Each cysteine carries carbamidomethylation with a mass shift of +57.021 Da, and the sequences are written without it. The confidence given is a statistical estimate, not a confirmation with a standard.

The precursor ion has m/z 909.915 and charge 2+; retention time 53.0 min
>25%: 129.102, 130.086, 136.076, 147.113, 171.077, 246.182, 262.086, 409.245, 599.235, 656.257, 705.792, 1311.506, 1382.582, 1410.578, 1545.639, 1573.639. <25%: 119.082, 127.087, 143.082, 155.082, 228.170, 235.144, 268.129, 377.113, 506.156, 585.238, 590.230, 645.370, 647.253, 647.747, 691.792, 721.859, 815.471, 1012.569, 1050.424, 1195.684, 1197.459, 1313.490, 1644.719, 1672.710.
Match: TCDEWDRYANVYVK
Conf.: 0.99
Mods: only the fixed ones; Share of listed intensity explained: 81%; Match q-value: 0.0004; Order not shown by the fragments: T1-C2, W5-A9
Explained peaks: 147.113 = y1, 246.182 = y2, 409.245 = y3, 721.859 = y11++, 262.086 = b2, 377.113 = b3, 506.156 = b4, 1197.459 = b9, 599.235 = b9++, 1311.506 = b10, 656.257 = b10++, 1410.578 = b11, 705.792 = b11++, 1573.639 = b12, 1672.710 = b13, 129.102 = y1-H2O, 130.086 = y1-NH3, 228.170 = y2-H2O, 590.230 = b9-H2O++, 647.253 = b10-H2O++, 647.747 = b10-NH3++, 1382.582 = a11, 1545.639 = a12, 1644.719 = a13, 136.076 = imm(Y)

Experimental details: Digestion enzyme: trypsin. The instrument in this experiment was LTQ Orbitrap Velos.